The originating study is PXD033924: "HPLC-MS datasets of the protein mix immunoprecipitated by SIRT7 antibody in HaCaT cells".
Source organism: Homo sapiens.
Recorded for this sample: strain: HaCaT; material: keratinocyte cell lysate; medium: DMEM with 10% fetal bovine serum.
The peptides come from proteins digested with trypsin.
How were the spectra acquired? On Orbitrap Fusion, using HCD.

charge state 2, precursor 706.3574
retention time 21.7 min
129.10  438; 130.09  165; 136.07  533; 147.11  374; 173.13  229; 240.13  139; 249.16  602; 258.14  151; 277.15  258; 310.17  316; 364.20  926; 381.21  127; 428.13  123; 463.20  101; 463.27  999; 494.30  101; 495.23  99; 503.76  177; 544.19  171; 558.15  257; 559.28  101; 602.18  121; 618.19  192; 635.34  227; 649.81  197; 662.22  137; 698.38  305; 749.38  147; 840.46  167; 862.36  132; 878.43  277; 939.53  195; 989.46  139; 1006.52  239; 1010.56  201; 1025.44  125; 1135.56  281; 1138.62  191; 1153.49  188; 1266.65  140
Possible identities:
1. LYEKENPDIYK, probability 99%
Modified residues: none
Chemical formula: C65H98N14O21
Monoisotopic mass: 1410.7031 Da
Bond coverage: 9 of 10
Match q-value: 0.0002
Protein match: WW domain-binding protein 11 (WBP11, Q9Y2W2)
Protein positions: 95-105
Stretches of unproven order: P7-D8
Fragment assignments: 129.10 is y1-H2O | 130.09 is y1-NH3 | 136.07 is imm Y | 147.11 is y1 | 240.13 is internal-EK-H2O | 249.16 is a2 | 258.14 is internal-EK | 277.15 is b2 | 310.17 is y2 | 495.23 is b8++ | 503.76 is y8++ | 559.28 is y9-H2O++ | 635.34 is y5 | 649.81 is y10++ | 749.38 is y6 | 878.43 is y7 | 989.46 is b8 | 1006.52 is y8 | 1135.56 is y9